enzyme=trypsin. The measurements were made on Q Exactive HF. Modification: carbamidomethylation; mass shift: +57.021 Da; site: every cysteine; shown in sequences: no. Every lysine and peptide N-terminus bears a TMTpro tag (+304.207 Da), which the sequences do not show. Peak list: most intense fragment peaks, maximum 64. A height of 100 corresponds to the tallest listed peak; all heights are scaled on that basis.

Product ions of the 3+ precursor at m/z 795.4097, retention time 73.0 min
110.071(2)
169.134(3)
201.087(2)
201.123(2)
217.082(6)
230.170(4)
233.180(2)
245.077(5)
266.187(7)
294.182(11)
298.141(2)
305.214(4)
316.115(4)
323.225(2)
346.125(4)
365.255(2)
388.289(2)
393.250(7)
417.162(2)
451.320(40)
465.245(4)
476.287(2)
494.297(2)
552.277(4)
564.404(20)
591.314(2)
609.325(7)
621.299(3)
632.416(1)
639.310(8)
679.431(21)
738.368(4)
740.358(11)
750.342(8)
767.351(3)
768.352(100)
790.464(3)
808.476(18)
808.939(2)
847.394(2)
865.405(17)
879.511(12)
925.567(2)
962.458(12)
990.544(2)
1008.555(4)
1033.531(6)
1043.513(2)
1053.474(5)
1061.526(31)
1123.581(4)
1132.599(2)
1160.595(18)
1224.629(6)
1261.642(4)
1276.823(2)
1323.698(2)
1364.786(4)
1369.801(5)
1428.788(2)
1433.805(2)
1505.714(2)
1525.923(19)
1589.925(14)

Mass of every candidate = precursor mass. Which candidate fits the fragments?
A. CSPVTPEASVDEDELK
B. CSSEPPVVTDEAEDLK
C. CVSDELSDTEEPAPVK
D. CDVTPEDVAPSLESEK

B.

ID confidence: near certain, 99%
Peak assignments:
- 201.087: EA internal
- 201.123: VT internal
- 217.082: SE internal
- 245.077: DE internal
- 294.182: PPV internal
- 305.214: cleaved tag
- 316.115: DEA internal
- 346.125: TDE internal
- 393.250: PPVV internal
- 417.162: TDEA internal
- 451.320: y1
- 465.245: b1
- 494.297: PPVVT internal
- 552.277: b2
- 564.404: y2
- 609.325: PPVVTD internal
- 621.299: b3-H2O
- 639.310: b3
- 679.431: y3
- 740.358: a4
- 750.342: b4-H2O
- 768.352: b4
- 790.464: y4-H2O
- 808.476: y4
- 808.939: y12++
- 847.394: b5-H2O
- 865.405: b5
- 879.511: y5
- 962.458: b6
- 990.544: y6-H2O
- 1008.555: y6
- 1033.531: a7
- 1043.513: b7-H2O
- 1061.526: b7
- 1123.581: y7
- 1132.599: a8
- 1160.595: b8
- 1224.629: y8
- 1261.642: b9
- 1323.698: y9
- 1505.714: b11